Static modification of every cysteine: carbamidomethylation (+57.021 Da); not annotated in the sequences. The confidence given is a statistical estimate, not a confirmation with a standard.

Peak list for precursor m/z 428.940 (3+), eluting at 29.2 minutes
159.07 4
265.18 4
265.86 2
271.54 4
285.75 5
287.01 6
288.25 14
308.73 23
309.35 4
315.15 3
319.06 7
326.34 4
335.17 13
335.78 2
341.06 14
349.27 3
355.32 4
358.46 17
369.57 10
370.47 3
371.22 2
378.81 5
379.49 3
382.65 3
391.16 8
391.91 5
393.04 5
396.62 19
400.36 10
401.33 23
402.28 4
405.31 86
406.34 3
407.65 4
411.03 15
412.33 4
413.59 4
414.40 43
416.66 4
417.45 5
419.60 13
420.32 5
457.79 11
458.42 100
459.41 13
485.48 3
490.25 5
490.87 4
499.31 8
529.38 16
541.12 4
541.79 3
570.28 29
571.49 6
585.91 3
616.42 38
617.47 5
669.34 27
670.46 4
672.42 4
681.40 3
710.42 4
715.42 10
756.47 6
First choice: KINTLVSAGIIR
Conf.: 99%
Backbone bonds with an ion: 6 of 11; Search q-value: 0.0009; Protein: Stress-induced protein sti1, putative (Tb05.26K5.210, Q57ZX0); Position in protein: 536-547; Measured neutral mass: 1283.798 Da
Assigned peaks: 288.25 = y2 | 308.73 = y6²⁺ | 335.17 = b6²⁺ | 358.46 = y7²⁺ | 378.81 = b7²⁺ | 401.33 = y3 | 402.28 = y3+i | 405.31 = b8-H2O²⁺ | 414.40 = b8²⁺ | 458.42 = y4 | 459.41 = y4+i | 499.31 = b10²⁺ | 529.38 = y5 | 616.42 = y6 | 617.47 = y6+i | 669.34 = b6 | 670.46 = b6+i | 715.42 = y7 | 756.47 = b7

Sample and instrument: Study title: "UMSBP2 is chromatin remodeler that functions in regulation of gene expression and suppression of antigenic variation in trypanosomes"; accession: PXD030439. Species of origin: Trypanosoma brucei. The study examines whether the Trypanosoma brucei zinc-finger protein UMSBP2 acts as a chromatin remodeler. Proteins binding UMSBP2 were captured from cell lysate on an affinity column carrying UMSBP2, eluted with high salt, separated by SDS-PAGE, and gel bands were identified by LC-MS/MS. Sample details: material: cell lysate; treatment: affinity pull-down with TbUMSBP2 bait; extract: high-salt eluate, SDS-PAGE gel band, tryptic digest. Proteolytic enzyme: trypsin. Acquired on LTQ Orbitrap with CID. Fragments were measured at unit resolution, so match them within 0.5 m/z.